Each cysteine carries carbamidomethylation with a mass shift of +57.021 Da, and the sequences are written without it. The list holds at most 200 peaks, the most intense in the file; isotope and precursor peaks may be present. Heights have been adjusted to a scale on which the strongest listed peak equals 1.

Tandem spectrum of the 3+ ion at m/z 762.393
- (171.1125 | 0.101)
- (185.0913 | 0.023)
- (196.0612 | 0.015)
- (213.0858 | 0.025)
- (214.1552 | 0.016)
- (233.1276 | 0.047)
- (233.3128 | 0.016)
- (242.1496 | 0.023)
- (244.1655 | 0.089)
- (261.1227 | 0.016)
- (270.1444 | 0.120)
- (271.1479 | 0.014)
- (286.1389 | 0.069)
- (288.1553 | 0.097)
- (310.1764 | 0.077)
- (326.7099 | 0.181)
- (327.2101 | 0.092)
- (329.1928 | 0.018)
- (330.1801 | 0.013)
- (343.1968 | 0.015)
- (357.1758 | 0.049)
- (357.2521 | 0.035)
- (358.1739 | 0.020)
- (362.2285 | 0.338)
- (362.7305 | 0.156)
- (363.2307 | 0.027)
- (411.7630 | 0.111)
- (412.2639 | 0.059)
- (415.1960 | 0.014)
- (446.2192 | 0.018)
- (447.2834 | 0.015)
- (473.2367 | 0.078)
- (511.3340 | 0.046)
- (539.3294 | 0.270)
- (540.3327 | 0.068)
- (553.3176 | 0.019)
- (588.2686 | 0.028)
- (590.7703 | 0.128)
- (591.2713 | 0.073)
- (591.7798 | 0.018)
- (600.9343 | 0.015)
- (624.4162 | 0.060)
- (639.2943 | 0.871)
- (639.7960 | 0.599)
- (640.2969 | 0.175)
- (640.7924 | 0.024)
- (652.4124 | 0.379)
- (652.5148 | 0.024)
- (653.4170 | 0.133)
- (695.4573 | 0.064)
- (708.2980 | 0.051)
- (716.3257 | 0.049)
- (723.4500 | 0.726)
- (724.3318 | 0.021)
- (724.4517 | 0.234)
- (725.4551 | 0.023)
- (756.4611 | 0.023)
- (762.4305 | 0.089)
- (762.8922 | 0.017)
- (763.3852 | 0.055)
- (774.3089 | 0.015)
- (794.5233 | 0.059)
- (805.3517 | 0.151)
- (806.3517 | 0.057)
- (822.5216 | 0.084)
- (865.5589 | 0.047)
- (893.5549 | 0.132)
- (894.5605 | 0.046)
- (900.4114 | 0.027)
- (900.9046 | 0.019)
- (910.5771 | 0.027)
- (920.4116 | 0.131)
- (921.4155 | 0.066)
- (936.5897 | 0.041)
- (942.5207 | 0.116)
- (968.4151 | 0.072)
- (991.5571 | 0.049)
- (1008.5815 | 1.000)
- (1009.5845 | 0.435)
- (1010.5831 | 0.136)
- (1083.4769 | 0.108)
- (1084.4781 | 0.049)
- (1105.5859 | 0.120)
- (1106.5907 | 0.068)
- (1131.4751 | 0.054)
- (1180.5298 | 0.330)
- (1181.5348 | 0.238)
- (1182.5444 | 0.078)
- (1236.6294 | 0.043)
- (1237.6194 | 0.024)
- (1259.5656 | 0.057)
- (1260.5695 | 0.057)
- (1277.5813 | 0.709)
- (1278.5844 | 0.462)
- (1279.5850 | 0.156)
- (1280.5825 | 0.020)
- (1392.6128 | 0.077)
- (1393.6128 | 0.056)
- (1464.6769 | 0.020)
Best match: RTAPIIAVADPPYGFQDYYK (prob. 99%)
Mods: none
Molecular formula: C108H157N25O30
Matched intensity: 88%
Cleavages seen: 14 of 19
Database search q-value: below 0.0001
Protein: Uncharacterized protein (NEZAVI_LOCUS13872, A0A9P0MW20)
Residues: 312-331
Species: Nezara viridula
Observed mass: 2284.157 Da
Order not shown by the fragments: R1-A3, P4-I5, G14-F15, Y19-K20
Annotation: 171.1125 (internal-AV), 185.0913 (internal-DP-CO), 213.0858 (internal-DP), 233.1276 (internal-PY-CO), 242.1496 (internal-AVA), 261.1227 (internal-PY), 270.1444 (internal-TAP), 271.1479 (internal-TAP isotope), 286.1389 (internal-VAD), 310.1764 (y2), 326.7099 (b6++), 327.2101 (b6++ isotope), 329.1928 (b3), 357.1758 (internal-AVAD), 358.1739 (internal-PPY), 362.2285 (b7++), 362.7305 (b7++ isotope), 363.2307 (b7++ 2nd isotope), 411.7630 (b8++), 412.2639 (b8++ isotope), 415.1960 (internal-PPYG), 447.2834 (b9++), 473.2367 (y3), 511.3340 (a5), 539.3294 (b5), 540.3327 (b5 isotope), 553.3176 (b11++), 588.2686 (y4), 590.7703 (y9++), 591.2713 (y9++ isotope), 624.4162 (a6), 639.2943 (y10++), 639.7960 (y10++ isotope), 640.2969 (y10++ 2nd isotope), 652.4124 (b6), 653.4170 (b6 isotope), 695.4573 (a7), 708.2980 (internal-PYGFQD), 716.3257 (y5), 723.4500 (b7), 724.4517 (b7 isotope), 725.4551 (b7 2nd isotope), 794.5233 (a8), 822.5216 (b8), 865.5589 (a9), 893.5549 (b9), 894.5605 (b9 isotope), 920.4116 (y7), 921.4155 (y7 isotope), 991.5571 (b10-NH3), 1008.5815 (b10), 1009.5845 (b10 isotope), 1010.5831 (b10 2nd isotope), 1083.4769 (y8), 1084.4781 (y8 isotope), 1180.5298 (y9), 1181.5348 (y9 isotope), 1182.5444 (y9 2nd isotope), 1259.5656 (y10-H2O), 1260.5695 (y10-H2O isotope), 1277.5813 (y10), 1278.5844 (y10 isotope), 1279.5850 (y10 2nd isotope), 1280.5825 (y10 3rd isotope), 1392.6128 (y11), 1393.6128 (y11 isotope)

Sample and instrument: The analysed material came from Nezara viridula. Experimental condition: material: salivary glands; sex and stage: mature female; extract: soluble protein extract, trypsin digest. Proteolysis was carried out with trypsin. Instrument for these spectra: Q Exactive Plus.